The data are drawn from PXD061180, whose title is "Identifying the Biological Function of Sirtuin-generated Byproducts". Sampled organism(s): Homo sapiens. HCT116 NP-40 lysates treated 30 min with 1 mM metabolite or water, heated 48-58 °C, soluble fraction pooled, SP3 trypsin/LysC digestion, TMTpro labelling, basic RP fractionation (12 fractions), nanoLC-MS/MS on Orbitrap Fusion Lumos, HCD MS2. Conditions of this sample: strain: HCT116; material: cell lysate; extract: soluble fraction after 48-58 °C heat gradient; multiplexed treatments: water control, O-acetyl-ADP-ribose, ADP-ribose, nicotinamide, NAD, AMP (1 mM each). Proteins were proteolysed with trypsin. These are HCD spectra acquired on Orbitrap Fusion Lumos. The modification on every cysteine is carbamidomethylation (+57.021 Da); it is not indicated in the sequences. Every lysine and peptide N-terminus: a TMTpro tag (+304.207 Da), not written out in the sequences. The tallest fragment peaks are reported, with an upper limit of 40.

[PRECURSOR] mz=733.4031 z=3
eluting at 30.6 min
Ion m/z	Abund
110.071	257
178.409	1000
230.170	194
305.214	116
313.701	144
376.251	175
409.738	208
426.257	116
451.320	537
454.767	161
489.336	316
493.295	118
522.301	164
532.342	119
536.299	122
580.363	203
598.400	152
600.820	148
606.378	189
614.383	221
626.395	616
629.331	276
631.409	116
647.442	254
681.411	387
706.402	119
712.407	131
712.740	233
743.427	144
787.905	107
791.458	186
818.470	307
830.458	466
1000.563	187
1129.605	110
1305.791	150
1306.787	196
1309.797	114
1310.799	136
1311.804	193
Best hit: TSIGQM[Oxidation]TDLIHTEK
Estimated confidence: secure
Molecular formula: C82[13C]14H162N20[15N]4O31S | Calculated monoisotopic mass: 2197.1910 Da | Protein match: Prolyl 4-hydroxylase subunit alpha-1 (P4HA1, P13674) | Location: 23-36 | Precursor neutral mass: 2197.187 Da | Stretches of unproven order: T1-S2, G4-Q5, M6-I10
Labelled peaks:
| m/z | ion |
|---|---|
| 110.071 | imm(H) |
| 305.214 | whole tag |
| 409.738 | y4^2 |
| 451.320 | y1 |
| 493.295 | b2 |
| 580.363 | y2 |
| 606.378 | b3 |
| 681.411 | y3 |
| 787.905 | y11-H2O^2 |
| 791.458 | b5 |
| 818.470 | y4 |